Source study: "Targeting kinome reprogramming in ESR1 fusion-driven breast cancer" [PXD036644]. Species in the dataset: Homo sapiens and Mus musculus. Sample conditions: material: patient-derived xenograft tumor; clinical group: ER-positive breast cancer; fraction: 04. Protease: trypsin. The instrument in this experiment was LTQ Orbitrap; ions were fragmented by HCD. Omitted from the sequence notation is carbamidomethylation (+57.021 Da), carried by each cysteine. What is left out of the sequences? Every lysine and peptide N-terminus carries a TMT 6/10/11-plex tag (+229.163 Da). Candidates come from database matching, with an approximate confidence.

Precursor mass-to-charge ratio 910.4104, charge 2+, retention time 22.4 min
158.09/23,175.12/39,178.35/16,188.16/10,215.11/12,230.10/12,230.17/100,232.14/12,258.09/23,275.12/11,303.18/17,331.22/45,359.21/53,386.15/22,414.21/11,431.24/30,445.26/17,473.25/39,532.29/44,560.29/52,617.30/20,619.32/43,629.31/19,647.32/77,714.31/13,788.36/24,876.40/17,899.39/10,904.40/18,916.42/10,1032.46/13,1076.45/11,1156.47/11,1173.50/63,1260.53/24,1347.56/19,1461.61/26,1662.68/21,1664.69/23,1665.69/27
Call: ENSSPCQGNGEQAGR - 0.99
Modified residues: only the fixed ones | Share of listed intensity explained: 90% | Cleavages seen: 13 of 14 | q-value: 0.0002 | Protein match: BEN domain-containing protein 3 (BEND3, Q5T5X7) | Species: Homo sapiens | Precursor neutral mass: 1818.806 Da | Residues whose order the peaks leave open: G8-N9
Matched peaks:
158.09/23 (y1-NH3+),175.12/39 (y1+),178.35/16 (?),188.16/10 (?),215.11/12 (y2-NH3+),230.10/12 (internal PC-CO),230.17/100 (tag ion),232.14/12 (y2+),258.09/23 (internal PC),275.12/11 (?),303.18/17 (y3+),331.22/45 (a1+),359.21/53 (b1+),386.15/22 (internal PCQ),414.21/11 (y4-NH3+),431.24/30 (y4+),445.26/17 (a2+),473.25/39 (b2+),532.29/44 (a3+),560.29/52 (b3+),617.30/20 (y6+),619.32/43 (a4+),629.31/19 (b4-H2O+),647.32/77 (b4+),714.31/13 (y7-NH3+),788.36/24 (y8+),876.40/17 (a6+),899.39/10 (y9-NH3+),904.40/18 (b6+),916.42/10 (y9+),1032.46/13 (b7+),1076.45/11 (y10+),1156.47/11 (y11-NH3+),1173.50/63 (y11+),1260.53/24 (b10+),1347.56/19 (y13+),1461.61/26 (y14+),1662.68/21 (?),1664.69/23 (?),1665.69/27 (?)